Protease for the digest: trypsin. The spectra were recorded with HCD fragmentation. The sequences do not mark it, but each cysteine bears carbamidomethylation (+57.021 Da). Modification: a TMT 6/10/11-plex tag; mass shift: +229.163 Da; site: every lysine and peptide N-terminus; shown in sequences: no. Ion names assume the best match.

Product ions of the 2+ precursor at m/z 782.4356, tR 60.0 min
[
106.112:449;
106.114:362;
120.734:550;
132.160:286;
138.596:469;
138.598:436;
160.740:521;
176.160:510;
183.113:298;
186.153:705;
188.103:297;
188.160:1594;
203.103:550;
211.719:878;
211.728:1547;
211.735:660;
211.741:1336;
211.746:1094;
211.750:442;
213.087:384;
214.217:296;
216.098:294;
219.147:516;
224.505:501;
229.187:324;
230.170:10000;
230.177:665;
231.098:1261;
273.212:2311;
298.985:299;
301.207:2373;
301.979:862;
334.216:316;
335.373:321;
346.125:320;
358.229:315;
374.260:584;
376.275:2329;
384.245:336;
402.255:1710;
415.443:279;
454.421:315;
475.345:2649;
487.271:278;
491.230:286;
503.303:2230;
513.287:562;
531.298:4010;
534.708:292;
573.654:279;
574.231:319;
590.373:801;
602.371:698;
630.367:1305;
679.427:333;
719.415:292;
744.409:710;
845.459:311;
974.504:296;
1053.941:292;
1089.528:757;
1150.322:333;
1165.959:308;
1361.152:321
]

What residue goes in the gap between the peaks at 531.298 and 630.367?
The separation is 99.069, consistent with valine (V) at residue mass 99.068.

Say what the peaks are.
376.275: y1; 475.345: y2; 590.373: y3; 719.415: y4; 301.207: b1; 402.255: b2; 531.298: b3; 630.367: b4; 744.409: b5; 845.459: b6; 974.504: b7; 1089.528: b8; 384.245: b2-H2O; 513.287: b3-H2O; 273.212: a1; 374.260: a2; 503.303: a3; 602.371: a4; 188.103: int. NT-CO; 203.103: int. TE-CO; 213.087: int. TE-H2O; 216.098: int. NT; 231.098: int. TE; 346.125: int. TED; 230.170: cleaved tag

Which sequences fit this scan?
ATEVNTEDVK
Conf.: 99%
Alternative assignments: none found

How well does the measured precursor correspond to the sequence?
Referenced to the computed m/z of 782.4351, the error is +0.6 ppm.

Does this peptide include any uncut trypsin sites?
No missed cleavages.

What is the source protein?
RuvB-like helicase 2 (rept, Q9V3K3), residues 414 to 423.